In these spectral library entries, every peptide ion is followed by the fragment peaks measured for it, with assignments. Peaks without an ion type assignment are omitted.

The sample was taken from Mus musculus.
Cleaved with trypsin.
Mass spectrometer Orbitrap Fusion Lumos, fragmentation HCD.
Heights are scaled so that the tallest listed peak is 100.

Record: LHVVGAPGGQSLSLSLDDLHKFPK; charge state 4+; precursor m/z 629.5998
120.080|7.87 "imm F"
129.102|10.49 "y1-H2O"
155.081|7.76 "PG internal"
173.127|38.28 "SL-CO internal"
201.123|20.87 "SL internal"
212.102|10.17 "PGG internal"
226.155|7.45 "y2-H2O"
237.133|6.84 "HV internal"
244.165|38.67 "y2"
251.150|37.33 "b2"
266.159|7.84 "HK internal"
270.145|11.33 "SLS-H2O internal"
288.155|9.88 "SLS internal"
340.161|20.70 "PGGQ internal"
350.219|30.98 "b3"
391.234|16.17 "y3"
449.288|6.20 "b4"
506.308|10.05 "b5"
519.327|7.56 "y4"
549.351|17.24 "a6"
577.346|100.00 "b6"
600.324|27.34 "y10 2+"
656.391|11.13 "y5"
656.866|12.62 "y11 2+"
700.383|37.57 "y12 2+"
731.420|8.16 "b8"
756.917|10.10 "y13 2+"
769.474|8.03 "y6"
788.437|14.04 "b9"
791.432|6.49 "y14-H2O 2+"
800.432|21.55 "y14 2+"
884.489|9.89 "y7"
921.989|8.27 "b19-NH3 2+"
999.518|18.44 "y8"
1003.522|6.21 "b11"
1112.605|11.66 "y9"
1199.642|25.66 "y10"
1399.758|8.69 "y12"
Reliability: confident, 99%

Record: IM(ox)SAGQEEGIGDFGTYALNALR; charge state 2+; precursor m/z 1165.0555
120.081|12.26 "imm F"
136.075|6.37 "imm Y"
175.119|23.82 "y1"
197.129|6.96 "b2-CH4SO"
261.128|18.75 "b2"
330.149|13.48 "b3-H2O"
348.159|13.89 "b3"
359.236|14.40 "y3"
419.190|7.74 "b4"
473.280|17.64 "y4"
586.364|12.81 "y5"
657.406|10.67 "y6"
820.455|13.12 "y7"
978.523|27.54 "y9"
1125.601|41.26 "y10"
1126.598|41.60 "y10 isotope"
1240.643|12.25 "y11"
1280.647|34.42 "y12-NH3"
1297.648|73.78 "y12"
1298.651|100.00 "y12 isotope"
1393.716|18.63 "y13-NH3"
1410.743|8.77 "y13"
1467.749|39.04 "y14"
1596.832|18.99 "y15"
Reliability: confident, 99%

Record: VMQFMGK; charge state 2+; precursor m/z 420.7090
120.080|100.00 "imm F"
129.102|28.72 "y1-H2O"
130.086|9.03 "y1-NH3"
147.113|19.12 "y1"
186.124|14.22 "y2-H2O"
203.121|100.00 "a2"
204.134|66.36 "y2"
231.114|18.36 "b2"
248.139|16.50 "QF-CO internal"
260.107|42.67 "MQ internal"
276.134|19.73 "QF internal"
335.175|63.64 "y3"
407.175|46.50 "MQF internal"
482.244|58.18 "y4"
593.275|58.24 "y5-NH3"
610.301|30.29 "y5"
741.339|51.04 "y6"
Reliability: confident, 99%

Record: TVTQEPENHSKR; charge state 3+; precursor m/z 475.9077
158.091|21.95 "y1-NH3"
173.127|100.00 "a2"
175.117|83.72 "y1"
183.113|5.82 "b2-H2O"
201.123|21.07 "b2"
377.187|9.16 "y6-NH3 2+"
390.243|7.84 "y3"
425.715|5.22 "y7-NH3 2+"
434.229|32.48 "y7 2+"
489.743|10.91 "y8-H2O 2+"
527.303|9.31 "y4"
641.346|7.84 "y5"
867.445|51.12 "y7"
996.495|14.79 "y8"
Reliability: confident, 99%

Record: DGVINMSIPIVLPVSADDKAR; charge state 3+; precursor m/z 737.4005
173.054|3.73 "b2"
173.127|4.74 "SI-CO internal"
175.117|3.61 "y1"
183.148|8.67 "IP-CO internal"
197.127|3.51 "PV internal"
201.122|4.58 "SI internal"
211.143|16.10 "IP internal"
228.133|6.26 "IN internal"
244.128|8.78 "a3"
246.089|7.28 "NM internal"
272.123|31.40 "b3"
310.212|25.34 "PIV internal"
374.248|6.31 "y3"
423.297|9.62 "IPIV internal"
479.753|12.49 "y9 2+"
482.220|3.63 "b5-NH3"
489.274|6.21 "y4"
536.295|3.93 "y10 2+"
630.297|3.90 "b6"
690.896|25.27 "y13 2+"
762.375|11.62 "y7"
812.409|3.48 "b8-H2O"
861.442|6.11 "y8"
941.466|3.53 "y9-NH3"
958.493|100.00 "y9"
1071.576|25.02 "y10"
1170.641|16.53 "y11"
1283.728|4.49 "y12"
1380.781|61.87 "y13"
Reliability: confident, 99%

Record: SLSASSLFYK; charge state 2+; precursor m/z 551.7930
120.080|100.00 "imm F"
129.102|41.82 "y1-H2O"
130.086|8.52 "y1-NH3"
136.076|16.78 "imm Y"
147.113|17.96 "y1"
173.128|81.25 "a2"
201.124|21.88 "b2"
270.145|7.90 "b3-H2O"
310.177|7.83 "y2"
457.246|11.59 "y3"
657.360|7.84 "y5"
744.393|17.79 "y6"
815.428|9.87 "y7"
902.474|62.65 "y8"
Reliability: confident, 99%